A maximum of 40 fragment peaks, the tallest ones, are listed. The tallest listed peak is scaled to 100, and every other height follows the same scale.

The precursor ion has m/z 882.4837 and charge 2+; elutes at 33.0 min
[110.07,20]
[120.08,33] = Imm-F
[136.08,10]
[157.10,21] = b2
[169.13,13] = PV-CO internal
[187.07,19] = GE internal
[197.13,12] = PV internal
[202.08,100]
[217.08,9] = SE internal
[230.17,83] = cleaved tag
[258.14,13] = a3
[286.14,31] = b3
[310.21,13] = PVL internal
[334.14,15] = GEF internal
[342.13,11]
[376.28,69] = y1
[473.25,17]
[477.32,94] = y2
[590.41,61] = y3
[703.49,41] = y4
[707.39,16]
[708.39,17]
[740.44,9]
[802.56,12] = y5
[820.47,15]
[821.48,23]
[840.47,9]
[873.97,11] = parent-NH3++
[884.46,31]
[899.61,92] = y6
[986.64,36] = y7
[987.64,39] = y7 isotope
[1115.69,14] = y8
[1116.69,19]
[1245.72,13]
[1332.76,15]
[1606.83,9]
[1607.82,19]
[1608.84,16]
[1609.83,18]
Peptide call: VGEFSEESPVLITK(+229.16) (prob. 99%)
Chemical formula: C77[13C]4H131N16[15N]O26 | Precursor error: -1.5 ppm | Intensity explained: 65% | Bonds covered: 10 of 13 | Protein: Cell surface protein SprA (sprA, A0AAD1DWI7) | Neutral mass: 1762.953 Da

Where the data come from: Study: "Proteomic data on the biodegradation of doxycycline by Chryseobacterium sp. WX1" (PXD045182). Source organism: Chryseobacterium sp. P567. Sample details: strain: WX1; material: cells; time: 24 h; medium: doxycycline degradation medium. The digest was prepared with trypsin. Spectra from Orbitrap Exploris 480, fragmentation method HCD.